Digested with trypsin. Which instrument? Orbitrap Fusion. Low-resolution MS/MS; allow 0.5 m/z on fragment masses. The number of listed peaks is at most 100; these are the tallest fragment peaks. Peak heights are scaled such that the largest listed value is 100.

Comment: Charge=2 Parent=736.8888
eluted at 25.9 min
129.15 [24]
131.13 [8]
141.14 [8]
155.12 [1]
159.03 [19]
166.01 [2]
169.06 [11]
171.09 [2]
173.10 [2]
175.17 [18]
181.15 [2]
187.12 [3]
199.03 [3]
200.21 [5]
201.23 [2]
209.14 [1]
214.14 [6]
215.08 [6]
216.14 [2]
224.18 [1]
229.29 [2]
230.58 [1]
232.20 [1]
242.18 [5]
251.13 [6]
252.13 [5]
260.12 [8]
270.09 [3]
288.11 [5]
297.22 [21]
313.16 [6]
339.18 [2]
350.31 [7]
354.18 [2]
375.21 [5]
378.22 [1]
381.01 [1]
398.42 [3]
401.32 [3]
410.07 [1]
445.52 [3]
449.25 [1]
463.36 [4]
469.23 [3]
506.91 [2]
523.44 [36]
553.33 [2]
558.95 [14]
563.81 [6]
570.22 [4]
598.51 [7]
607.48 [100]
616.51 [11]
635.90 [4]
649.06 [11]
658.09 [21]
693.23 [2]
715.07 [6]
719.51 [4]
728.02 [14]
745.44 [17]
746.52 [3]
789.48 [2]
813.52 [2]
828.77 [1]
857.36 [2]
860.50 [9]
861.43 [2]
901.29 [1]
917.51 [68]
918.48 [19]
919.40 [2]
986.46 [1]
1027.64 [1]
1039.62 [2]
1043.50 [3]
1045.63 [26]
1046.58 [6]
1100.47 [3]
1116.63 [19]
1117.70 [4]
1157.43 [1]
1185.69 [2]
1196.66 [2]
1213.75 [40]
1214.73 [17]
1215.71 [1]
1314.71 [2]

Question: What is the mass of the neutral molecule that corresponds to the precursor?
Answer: In daltons, 1471.763, from (m/z − 1.00728) × 2.

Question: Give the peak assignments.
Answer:
175.17: y1 +R
288.11: y2 +L
401.32: y3 +I
616.51: y5 +SQ
745.44: y6 +E
860.50: y7 +D
917.51: y8 +G
1045.63: y9 +K
523.44: y9(2+)
1116.63: y10 +A
558.95: y10(2+)
1213.75: y11 +P
607.48: y11(2+)
1314.71: y12 +T
658.09: y12(2+)
159.03: b2 +SA
260.12: b3 +T
1196.66: y11-17
649.06: y12-18(2+)
141.14: b2-18
242.18: b3-18
131.13: a2
728.02: parent-18(2+)
746.52: y6 iso1
861.43: y7 iso1
918.48: y8 iso1
1046.58: y9 iso1
1117.70: y10 iso1
1214.73: y11 iso1

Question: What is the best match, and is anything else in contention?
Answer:
1. SATPAKGDESQILR, 99%

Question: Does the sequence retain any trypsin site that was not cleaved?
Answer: The chain stayed uncut after K6, which makes 1.